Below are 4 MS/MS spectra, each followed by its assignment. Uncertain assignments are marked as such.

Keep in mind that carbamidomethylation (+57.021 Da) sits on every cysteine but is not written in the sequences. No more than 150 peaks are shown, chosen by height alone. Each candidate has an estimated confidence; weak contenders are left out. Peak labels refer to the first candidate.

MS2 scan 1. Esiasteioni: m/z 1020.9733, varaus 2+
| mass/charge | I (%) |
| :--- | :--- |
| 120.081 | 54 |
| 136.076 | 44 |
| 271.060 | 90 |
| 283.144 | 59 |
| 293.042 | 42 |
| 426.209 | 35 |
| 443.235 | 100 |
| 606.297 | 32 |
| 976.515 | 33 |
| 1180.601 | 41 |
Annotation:
y4	443.235
y5 +Y	606.297
y9	976.515
y11 +GF	1180.601
y4-NH3	426.209
a2	283.144
immonium F	120.081
immonium Y	136.076
Best hit: FYNSEGYGFGVTLYPNGR
Conf.: 0.60
Precursor neutral mass: 2039.932 Da

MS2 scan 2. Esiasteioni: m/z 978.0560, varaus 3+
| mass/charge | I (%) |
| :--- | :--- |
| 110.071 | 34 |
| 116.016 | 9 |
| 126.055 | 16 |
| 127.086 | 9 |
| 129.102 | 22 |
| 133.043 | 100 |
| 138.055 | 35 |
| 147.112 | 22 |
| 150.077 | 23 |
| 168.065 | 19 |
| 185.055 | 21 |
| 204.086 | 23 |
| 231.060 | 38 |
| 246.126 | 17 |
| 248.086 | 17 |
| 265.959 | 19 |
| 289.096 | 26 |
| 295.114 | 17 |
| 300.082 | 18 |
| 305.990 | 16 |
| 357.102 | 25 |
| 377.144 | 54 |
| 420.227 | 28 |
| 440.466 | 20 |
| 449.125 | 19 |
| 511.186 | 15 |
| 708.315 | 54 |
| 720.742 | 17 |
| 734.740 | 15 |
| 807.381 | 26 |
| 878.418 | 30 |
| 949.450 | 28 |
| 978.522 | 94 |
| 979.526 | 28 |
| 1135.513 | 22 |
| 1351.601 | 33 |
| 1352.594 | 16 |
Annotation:
y1 +K	147.112
y3 +CL	420.227
y5 +CQ	708.315
y6 +V	807.381
y7 +A	878.418
y8 +A	949.450
y10 +GE	1135.513
y12 +SE	1351.601
b2 +DD	231.060
b14²⁺	734.740
y1-H2O	129.102
internal CQC	449.125
immonium H	110.071
immonium C(cam)	133.043
y12 iso1	1352.594
Best hit: DDCGPGGCGSHAHCISEGEAAVCQCLK
Conf.: 0.90
Modifications: only the fixed ones
Theoretical neutral mass: 2931.1463 Da
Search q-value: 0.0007
Protein: Pro-epidermal growth factor (Egf, P07522)
Precursor neutral mass: 2931.146 Da

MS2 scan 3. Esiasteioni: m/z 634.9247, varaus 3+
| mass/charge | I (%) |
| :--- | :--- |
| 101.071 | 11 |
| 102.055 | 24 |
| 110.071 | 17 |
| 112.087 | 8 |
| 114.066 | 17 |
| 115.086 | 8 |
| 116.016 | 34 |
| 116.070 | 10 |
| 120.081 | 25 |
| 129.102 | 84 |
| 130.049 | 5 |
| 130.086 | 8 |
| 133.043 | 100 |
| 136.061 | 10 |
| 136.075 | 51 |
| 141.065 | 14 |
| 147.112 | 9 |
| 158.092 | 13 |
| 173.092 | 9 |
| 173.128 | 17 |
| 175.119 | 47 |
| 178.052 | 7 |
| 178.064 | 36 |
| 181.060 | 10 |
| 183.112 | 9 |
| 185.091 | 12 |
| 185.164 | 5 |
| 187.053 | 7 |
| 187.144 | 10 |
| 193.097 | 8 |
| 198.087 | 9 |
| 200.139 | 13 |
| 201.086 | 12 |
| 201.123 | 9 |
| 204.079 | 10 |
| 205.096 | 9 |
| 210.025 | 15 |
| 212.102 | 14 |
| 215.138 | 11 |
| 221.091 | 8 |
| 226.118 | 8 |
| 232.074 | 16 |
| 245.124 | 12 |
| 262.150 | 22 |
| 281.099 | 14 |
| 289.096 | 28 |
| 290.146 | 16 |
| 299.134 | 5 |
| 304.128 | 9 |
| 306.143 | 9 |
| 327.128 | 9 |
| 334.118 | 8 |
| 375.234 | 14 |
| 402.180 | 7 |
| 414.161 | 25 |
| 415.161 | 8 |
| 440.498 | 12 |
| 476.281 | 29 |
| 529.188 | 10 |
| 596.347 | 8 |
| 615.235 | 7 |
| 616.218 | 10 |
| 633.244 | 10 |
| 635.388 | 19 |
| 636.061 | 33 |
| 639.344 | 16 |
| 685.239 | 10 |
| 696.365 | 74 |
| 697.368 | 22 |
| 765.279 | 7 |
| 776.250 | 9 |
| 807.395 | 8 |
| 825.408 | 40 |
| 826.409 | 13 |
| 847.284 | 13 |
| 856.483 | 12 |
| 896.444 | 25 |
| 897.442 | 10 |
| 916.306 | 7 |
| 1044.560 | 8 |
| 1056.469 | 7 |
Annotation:
y1 +R	175.119
y2 +S	262.150
y3 +L	375.234
y4 +T	476.281
y5 +Y	639.344
y6 +G	696.365
y7 +E	825.408
y8 +A	896.444
y9 +C	1056.469
b3 +DPN	327.128
b4 +S	414.161
b5 +D	529.188
b6 +S	616.218
b7 +C	776.250
b8 +A	847.284
y1-NH3	158.092
y2-NH3	245.124
y7-H2O	807.395
a2	185.091
a3	299.134
immonium E	102.055
immonium R-NH3	112.087
immonium C(cam)	133.043
immonium Y	136.075
b4 iso1	415.161
y6 iso1	697.368
y7 iso1	826.409
y8 iso1	897.442
Best hit: DPNSDSCACAEGYTLSR
Conf.: 0.99
Modifications: only the fixed ones
Theoretical neutral mass: 1901.7520 Da
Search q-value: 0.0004
Protein: Pro-epidermal growth factor (Egf, A0A1W2Q6M4)
Precursor neutral mass: 1901.752 Da

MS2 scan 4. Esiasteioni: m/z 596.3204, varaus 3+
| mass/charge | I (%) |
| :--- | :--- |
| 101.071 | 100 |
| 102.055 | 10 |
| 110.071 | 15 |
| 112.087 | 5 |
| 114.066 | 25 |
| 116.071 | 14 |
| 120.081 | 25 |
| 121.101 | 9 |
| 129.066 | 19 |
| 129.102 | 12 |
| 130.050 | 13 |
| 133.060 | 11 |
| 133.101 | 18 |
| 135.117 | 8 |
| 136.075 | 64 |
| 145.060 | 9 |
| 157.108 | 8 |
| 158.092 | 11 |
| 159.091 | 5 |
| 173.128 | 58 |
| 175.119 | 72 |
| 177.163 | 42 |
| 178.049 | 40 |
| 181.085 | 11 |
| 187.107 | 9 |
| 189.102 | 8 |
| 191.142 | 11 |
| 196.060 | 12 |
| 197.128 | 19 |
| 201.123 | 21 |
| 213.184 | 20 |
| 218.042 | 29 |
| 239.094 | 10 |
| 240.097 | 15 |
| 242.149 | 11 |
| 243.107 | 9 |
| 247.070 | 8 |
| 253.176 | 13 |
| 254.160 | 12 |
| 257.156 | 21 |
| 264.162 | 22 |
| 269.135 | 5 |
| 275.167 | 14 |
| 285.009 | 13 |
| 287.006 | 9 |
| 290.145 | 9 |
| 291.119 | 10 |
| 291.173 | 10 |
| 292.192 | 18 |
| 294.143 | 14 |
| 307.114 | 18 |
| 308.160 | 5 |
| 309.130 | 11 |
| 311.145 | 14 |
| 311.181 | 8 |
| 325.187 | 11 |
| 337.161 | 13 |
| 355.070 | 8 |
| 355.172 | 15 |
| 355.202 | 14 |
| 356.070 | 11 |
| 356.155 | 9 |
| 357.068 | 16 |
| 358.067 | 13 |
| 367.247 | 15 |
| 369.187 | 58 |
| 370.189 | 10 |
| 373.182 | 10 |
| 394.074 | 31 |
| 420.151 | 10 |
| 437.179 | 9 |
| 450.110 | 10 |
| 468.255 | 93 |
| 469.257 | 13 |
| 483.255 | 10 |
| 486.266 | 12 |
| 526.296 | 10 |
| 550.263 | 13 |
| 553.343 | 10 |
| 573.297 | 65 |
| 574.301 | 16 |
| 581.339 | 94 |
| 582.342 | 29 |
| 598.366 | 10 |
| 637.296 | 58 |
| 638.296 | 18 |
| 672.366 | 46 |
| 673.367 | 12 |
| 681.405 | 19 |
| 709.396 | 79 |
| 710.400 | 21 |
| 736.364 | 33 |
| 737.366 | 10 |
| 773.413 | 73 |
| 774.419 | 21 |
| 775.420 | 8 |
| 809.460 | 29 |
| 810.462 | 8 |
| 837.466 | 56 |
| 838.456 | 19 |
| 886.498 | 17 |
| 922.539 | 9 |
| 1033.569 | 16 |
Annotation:
y1 +R	175.119
y2 +D	290.145
y3 +M(+15.99)	437.179
y4 +I	550.263
y5 +S	637.296
y6 +V	736.364
b2 +RP	254.160
b3 +D	369.187
b4 +V	468.255
b5 +L	581.339
b5²⁺	291.173
b6 +Q	709.396
b6²⁺	355.202
b9²⁺ +QLT	526.296
y1-H2O	157.108
y1-NH3	158.092
y3-CH4SO	373.182
y3-NH3	420.151
y4-CH4SO	486.266
y5-CH4SO	573.297
y6-CH4SO	672.366
y7-CH4SO	773.413
y8-CH4SO	886.498
b9-H2O	1033.569
a5	553.343
a6	681.405
immonium Q	101.071
immonium R-NH3	112.087
b3 iso1	370.189
b4 iso1	469.257
y5-CH4SO iso1	574.301
b5 iso1	582.342
y5 iso1	638.296
y6-CH4SO iso1	673.367
b6 iso1	710.400
y6 iso1	737.366
y7-CH4SO iso1	774.419
y7-CH4SO iso2	775.420
Best hit: RPDVLQQLTVSIM(+15.99)DR
Conf.: 0.99
Modifications: oxidation on M13
Theoretical neutral mass: 1785.9407 Da
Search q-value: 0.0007
Protein: Complement factor D (Cfd, P32038)
Precursor neutral mass: 1785.939 Da

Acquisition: Sampled organism(s): Rattus norvegicus. Digestion enzyme: trypsin.